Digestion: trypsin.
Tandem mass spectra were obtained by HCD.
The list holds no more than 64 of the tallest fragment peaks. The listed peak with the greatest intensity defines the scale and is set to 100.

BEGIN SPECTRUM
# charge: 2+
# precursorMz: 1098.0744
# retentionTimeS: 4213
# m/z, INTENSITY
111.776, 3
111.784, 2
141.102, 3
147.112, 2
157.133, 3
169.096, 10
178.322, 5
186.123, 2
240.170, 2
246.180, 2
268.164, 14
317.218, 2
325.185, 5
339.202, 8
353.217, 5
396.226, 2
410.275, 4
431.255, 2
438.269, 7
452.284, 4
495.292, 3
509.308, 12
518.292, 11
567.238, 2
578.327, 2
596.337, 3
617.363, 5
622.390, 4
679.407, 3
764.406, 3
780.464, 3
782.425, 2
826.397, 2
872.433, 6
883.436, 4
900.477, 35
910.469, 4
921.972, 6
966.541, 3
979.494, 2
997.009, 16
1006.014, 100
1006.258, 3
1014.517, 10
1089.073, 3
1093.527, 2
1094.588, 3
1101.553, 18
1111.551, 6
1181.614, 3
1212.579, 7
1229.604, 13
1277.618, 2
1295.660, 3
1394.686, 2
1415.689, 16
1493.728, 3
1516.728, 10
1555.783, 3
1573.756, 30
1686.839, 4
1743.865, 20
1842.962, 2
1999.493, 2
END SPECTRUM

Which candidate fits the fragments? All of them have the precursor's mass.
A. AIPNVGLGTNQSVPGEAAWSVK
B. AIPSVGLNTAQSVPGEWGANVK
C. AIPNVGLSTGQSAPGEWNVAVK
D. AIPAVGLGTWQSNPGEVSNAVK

Pick D, AIPAVGLGTWQSNPGEVSNAVK. Matches among the b and y ions: 6 for A, 4 for B, 7 for C and 28 for D.

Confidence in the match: 99%
Ions assigned:
141.102	internal PA-CO
147.112	y1
157.133	a2
169.096	internal PA
246.180	y2
268.164	internal PAV
317.218	y3
325.185	internal PAVG
353.217	b4
431.255	y4
438.269	internal PAVGL
452.284	b5
495.292	internal PAVGLG
509.308	b6
518.292	y5
617.363	y6
622.390	b7
679.407	b8
780.464	b9
872.433	y17++
900.477	y9
921.972	y18++
966.541	b10
997.009	y20-H2O++
1006.014	y20++
1014.517	y10
1089.073	precursor-H2O++
1094.588	b11
1101.553	y11
1181.614	b12
1212.579	y12-NH3
1229.604	y12
1295.660	b13
1415.689	y13
1516.728	y14
1573.756	y15
1686.839	y16
1743.865	y17